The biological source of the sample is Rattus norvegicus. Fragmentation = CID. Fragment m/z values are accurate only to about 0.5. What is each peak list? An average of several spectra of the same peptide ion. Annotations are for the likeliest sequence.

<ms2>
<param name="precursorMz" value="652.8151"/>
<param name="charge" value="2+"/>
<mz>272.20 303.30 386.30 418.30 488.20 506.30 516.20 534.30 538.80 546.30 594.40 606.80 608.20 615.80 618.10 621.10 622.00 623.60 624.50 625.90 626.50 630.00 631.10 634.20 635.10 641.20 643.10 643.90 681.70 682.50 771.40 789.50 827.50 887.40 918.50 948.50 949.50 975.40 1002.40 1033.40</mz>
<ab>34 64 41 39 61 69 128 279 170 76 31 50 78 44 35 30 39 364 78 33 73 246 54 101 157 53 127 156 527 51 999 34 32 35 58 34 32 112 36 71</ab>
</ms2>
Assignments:
  303.30 y2
  418.30 y3
  546.30 y5
  771.40 y7
  386.30 y7^2+
  918.50 y8
  975.40 y9
  538.80 y10^2+
  534.30 b5
  887.40 b9
  1002.40 b10
  516.20 b5-18
  506.30 a5
  643.90 parent-18^2+
Interpretation: DLTGFPQGADQR, 99%
Monoisotopic mass: 1303.6157 Da
Share of listed intensity explained: 48%
Cleavages seen: 7 of 11